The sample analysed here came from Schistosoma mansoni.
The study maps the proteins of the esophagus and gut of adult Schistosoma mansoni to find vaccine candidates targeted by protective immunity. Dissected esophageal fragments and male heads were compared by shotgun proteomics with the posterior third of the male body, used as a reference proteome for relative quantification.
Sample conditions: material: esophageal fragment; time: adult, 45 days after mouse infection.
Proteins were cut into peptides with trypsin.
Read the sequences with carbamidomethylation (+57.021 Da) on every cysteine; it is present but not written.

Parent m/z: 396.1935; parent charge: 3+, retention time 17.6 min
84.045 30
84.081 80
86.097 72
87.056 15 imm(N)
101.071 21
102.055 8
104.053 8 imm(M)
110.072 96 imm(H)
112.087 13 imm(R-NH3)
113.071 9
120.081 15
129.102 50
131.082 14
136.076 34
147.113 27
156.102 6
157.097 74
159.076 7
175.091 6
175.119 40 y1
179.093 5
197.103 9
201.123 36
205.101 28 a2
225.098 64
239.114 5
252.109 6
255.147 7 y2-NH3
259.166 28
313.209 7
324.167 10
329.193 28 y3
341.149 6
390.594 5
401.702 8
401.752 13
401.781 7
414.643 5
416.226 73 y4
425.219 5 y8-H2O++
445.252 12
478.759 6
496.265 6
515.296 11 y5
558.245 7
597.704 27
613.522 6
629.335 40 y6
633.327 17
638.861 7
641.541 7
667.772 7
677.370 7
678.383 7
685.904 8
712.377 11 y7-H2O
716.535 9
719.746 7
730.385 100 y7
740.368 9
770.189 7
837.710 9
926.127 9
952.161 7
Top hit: TMSHTNVSGPR, 99%
PTMs: none | Chemical formula: C47H79N17O17S | Explained intensity: 36% | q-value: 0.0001 | Precursor neutral mass: 1185.559 Da